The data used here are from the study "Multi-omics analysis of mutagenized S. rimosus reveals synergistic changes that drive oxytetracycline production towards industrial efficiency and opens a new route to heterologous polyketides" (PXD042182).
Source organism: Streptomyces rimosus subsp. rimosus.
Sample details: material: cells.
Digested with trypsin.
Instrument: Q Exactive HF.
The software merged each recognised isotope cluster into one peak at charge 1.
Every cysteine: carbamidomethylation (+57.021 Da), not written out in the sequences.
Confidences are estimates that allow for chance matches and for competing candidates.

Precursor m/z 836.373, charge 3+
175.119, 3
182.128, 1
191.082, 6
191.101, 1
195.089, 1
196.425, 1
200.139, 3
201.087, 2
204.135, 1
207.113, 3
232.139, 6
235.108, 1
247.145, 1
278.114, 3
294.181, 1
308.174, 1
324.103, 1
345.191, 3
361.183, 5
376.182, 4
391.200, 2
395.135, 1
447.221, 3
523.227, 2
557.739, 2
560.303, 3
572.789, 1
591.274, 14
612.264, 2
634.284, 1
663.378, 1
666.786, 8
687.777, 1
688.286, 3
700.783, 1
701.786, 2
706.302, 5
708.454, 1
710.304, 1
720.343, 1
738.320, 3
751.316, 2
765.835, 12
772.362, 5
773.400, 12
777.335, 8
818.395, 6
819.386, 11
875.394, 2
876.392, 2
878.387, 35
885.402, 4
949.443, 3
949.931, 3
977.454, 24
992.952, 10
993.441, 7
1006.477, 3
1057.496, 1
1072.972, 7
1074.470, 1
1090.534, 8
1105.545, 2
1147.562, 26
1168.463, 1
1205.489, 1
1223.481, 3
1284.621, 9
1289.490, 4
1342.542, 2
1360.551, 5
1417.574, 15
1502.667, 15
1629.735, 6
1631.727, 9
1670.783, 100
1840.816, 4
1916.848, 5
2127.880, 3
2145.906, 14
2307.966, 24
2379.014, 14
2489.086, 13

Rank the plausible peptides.
KAYCSGAHSCTHGLVTADTEEGR (prob. 0.99)

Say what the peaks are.
- 175.119: y_1
- 182.128: b_2-H2O
- 195.089: int. HG
- 200.139: b_2
- 207.113: int. AY-CO
- 232.139: y_2
- 235.108: int. AY
- 308.174: int. HGL
- 324.103: int. YC
- 345.191: b_3-H2O
- 361.183: y_3
- 523.227: b_4
- 591.274: y_5
- 688.286: y_6-H2O
- 700.783: b_13-NH3²⁺
- 706.302: y_6
- 738.320: b_7
- 765.835: b_14²⁺
- 777.335: y_7
- 875.394: b_8
- 876.392: y_16-H2O²⁺
- 878.387: y_8
- 885.402: y_16²⁺
- 949.443: y_18²⁺
- 949.931: b_18-H2O²⁺
- 977.454: y_9
- 992.952: y_19²⁺
- 1072.972: y_20²⁺
- 1090.534: y_10
- 1147.562: y_11
- 1205.489: b_11-H2O
- 1223.481: b_11
- 1284.621: y_12
- 1342.542: b_12-H2O
- 1360.551: b_12
- 1417.574: b_13
- 1629.735: b_15
- 1840.816: y_17
- 1916.848: b_18
- 2127.880: y_20-NH3
- 2307.966: y_21
- 2379.014: y_22

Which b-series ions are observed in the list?
b2, b4, b7, b8, b11, b12, b13, b14, b15 and b18.